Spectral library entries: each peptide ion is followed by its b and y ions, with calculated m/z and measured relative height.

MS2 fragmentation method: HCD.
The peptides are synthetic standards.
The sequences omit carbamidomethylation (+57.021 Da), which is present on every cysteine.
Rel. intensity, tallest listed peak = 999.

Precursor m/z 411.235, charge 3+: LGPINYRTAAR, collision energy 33
171.113;58 (b2)
175.119;110 (y1)
246.156;10 (y2)
268.166;13 (b3)
287.675;6 (y5(2+))
317.193;15 (y3)
369.206;36 (y6(2+))
418.241;44 (y4)
426.228;311 (y7(2+))
482.770;421 (y8(2+))
531.296;455 (y9(2+))
559.807;999 (y10(2+))
574.342;2 (y5)
737.405;2 (y6)
851.448;6 (y7)
964.532;2 (y8)

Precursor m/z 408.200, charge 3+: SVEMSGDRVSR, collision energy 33
175.119;110 (y1)
187.108;132 (b2)
259.164;195 (y4(2+))
262.151;40 (y2)
316.150;12 (b3)
316.677;11 (y5(2+))
345.188;46 (y6(2+))
361.219;49 (y3)
388.704;155 (y7(2+))
454.224;369 (y8(2+))
517.320;8 (y4)
518.746;999 (y9(2+))
568.280;39 (y10(2+))
689.369;5 (y6)
776.401;11 (y7)

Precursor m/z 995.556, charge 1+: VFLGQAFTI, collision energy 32
233.150;126 (y2)
247.144;999 (b2)
360.228;280 (b3)
380.218;61 (y3)
417.250;151 (b4)
545.308;148 (b5)
616.345;320 (b6)
636.335;56 (y6)
763.414;46 (b7)
864.461;19 (b8)

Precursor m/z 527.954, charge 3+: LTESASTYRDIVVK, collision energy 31
147.113;242 (y1)
173.128;10 (y3(2+))
215.139;221 (b2)
246.181;222 (y2)
345.250;42 (y3)
431.214;3 (b4)
446.766;8 (y7(2+))
458.334;72 (y4)
497.290;23 (y8(2+))
540.806;74 (y9(2+))
562.765;30 (b10(2+))
573.361;9 (y5)
576.325;100 (y10(2+))
619.841;453 (y11(2+))
684.362;999 (y12(2+))
690.330;4 (b7)
718.375;8 (b13(2+))
729.462;8 (y6)
734.886;786 (y13(2+))
1080.605;28 (y9)
1124.522;35 (b10)
1151.642;18 (y10)
1238.674;25 (y11)

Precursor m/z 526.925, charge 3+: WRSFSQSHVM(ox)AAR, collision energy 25
175.119;219 (y1)
282.152;82 (y5(2+))
317.193;105 (y3)
350.682;392 (y6(2+))
394.198;206 (y7(2+))
396.693;34 (b6(2+))
440.209;45 (b7(2+))
464.229;532 (y4)
501.743;43 (y9(2+))
508.738;999 (b8(2+))
558.273;476 (b9(2+))
563.297;657 (y5)
575.277;60 (y10(2+))
577.288;54 (b4)
618.793;183 (y11(2+))
631.790;94 (b10(2+))
664.320;80 (b5)
667.309;131 (b11(2+))
696.844;29 (y12(2+))
700.356;140 (y6)
702.828;215 (b12(2+))
787.388;98 (y7)
792.379;183 (b6)
879.411;264 (b7)
1016.470;59 (b8)

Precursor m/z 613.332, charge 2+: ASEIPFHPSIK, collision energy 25
147.113;34 (y1)
159.076;49 (b2)
260.197;37 (y2)
288.119;391 (b3)
347.229;6 (y3)
364.708;1 (y6(2+))
401.203;133 (b4)
413.235;138 (y7(2+))
444.282;111 (y4)
469.777;80 (y8(2+))
498.256;6 (b5)
534.298;32 (y9(2+))
577.814;34 (y10(2+))
581.341;28 (y5)
645.324;5 (b6)
728.409;28 (y6)
782.383;37 (b7)
825.462;999 (y7)
879.436;2 (b8)
938.546;52 (y8)
966.468;3 (b9)
1067.588;25 (y9)
1079.552;12 (b10)
1154.620;3 (y10)

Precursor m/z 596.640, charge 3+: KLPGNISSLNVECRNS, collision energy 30
106.050;44 (y1)
220.093;11 (y2)
242.186;159 (b2)
268.616;13 (y4(2+))
312.197;34 (b6(2+))
333.137;19 (y5(2+))
355.713;38 (b7(2+))
376.194;78 (y3)
382.671;57 (y6(2+))
399.229;25 (b8(2+))
439.693;18 (y7(2+))
455.771;24 (b9(2+))
496.235;10 (y8(2+))
510.303;135 (b5)
512.793;84 (b10(2+))
536.225;567 (y4)
562.327;66 (b11(2+))
623.388;123 (b6)
665.267;999 (y5)
710.420;76 (b7)
764.336;395 (y6)
773.868;96 (y14(2+))
784.914;18 (b14(2+))
797.452;276 (b8)
841.936;12 (b15(2+))
878.378;496 (y7)
910.536;163 (b9)
991.463;43 (y8)
1024.579;227 (b10)
1078.495;57 (y9)
1123.647;16 (b11)
1165.527;33 (y10)

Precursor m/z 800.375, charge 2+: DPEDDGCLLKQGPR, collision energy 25
175.119;3 (y1)
213.087;12 (b2)
272.172;9 (y2)
329.193;39 (y3)
342.130;22 (b3)
457.157;33 (b4)
457.252;42 (y4)
486.276;2 (y8(2+))
514.787;42 (y9(2+))
572.183;44 (b5)
572.301;53 (y10(2+))
585.347;45 (y5)
629.205;8 (b6)
629.814;46 (y11(2+))
694.335;43 (y12(2+))
698.431;28 (y6)
742.862;999 (y13(2+))
789.236;13 (b7)
811.515;23 (y7)
902.320;14 (b8)
971.545;9 (y8)
1015.404;23 (b9)
1028.567;57 (y9)
1143.594;22 (y10)
1258.621;24 (y11)
1271.557;13 (b11)
1328.579;4 (b12)
1387.663;8 (y12)